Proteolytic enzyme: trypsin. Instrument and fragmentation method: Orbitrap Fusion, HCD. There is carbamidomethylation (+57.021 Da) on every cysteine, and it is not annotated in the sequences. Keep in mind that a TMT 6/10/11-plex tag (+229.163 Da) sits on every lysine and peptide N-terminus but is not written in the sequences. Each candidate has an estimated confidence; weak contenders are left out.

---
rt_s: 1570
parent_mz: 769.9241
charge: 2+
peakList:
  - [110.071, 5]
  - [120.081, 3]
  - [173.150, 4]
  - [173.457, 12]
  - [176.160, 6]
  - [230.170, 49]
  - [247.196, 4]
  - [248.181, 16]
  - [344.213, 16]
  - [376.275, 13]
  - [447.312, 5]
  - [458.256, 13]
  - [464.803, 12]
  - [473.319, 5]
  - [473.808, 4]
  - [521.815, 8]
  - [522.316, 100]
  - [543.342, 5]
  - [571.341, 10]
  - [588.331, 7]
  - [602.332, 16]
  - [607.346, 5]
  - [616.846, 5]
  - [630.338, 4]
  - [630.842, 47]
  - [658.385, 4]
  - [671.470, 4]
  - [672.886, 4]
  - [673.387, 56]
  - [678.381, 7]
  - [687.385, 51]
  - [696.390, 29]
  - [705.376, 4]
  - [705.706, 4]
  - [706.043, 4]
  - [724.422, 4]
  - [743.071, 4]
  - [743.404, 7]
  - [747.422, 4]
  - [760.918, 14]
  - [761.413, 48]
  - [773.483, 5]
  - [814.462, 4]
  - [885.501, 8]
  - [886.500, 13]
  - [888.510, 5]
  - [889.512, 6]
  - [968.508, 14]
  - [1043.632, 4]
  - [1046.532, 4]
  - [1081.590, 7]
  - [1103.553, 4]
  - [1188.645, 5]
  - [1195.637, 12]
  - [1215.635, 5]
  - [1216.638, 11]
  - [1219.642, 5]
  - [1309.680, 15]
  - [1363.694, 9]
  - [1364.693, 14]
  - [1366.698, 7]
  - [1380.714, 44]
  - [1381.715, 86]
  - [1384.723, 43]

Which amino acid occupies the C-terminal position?
F (phenylalanine).

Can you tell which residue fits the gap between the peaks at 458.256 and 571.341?
Measured gap 113.085 versus residue mass 113.084: a match to leucine or isoleucine (L/I).

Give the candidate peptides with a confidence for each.
NNLKDCGLF
Estimated confidence: high

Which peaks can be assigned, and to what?
120.081 immonium F, 230.170 intact tag, 344.213 b1, 458.256 b2, 464.803 b4++, 522.316 b5++, 543.342 a3, 571.341 b3, 602.332 b6++, 630.842 b7++, 678.381 b8-H2O++, 687.385 b8++, 760.918 prec-H2O++, 761.413 prec-NH3++, 968.508 y6, 1043.632 b5, 1081.590 y7, 1195.637 y8

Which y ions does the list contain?
y6, y7 and y8.

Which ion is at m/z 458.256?
The signal at m/z 458.256 is annotated b2: the first 2 residues (NN), charge 1+.

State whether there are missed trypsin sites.
Missed cleavages: 1; C-terminal to K4.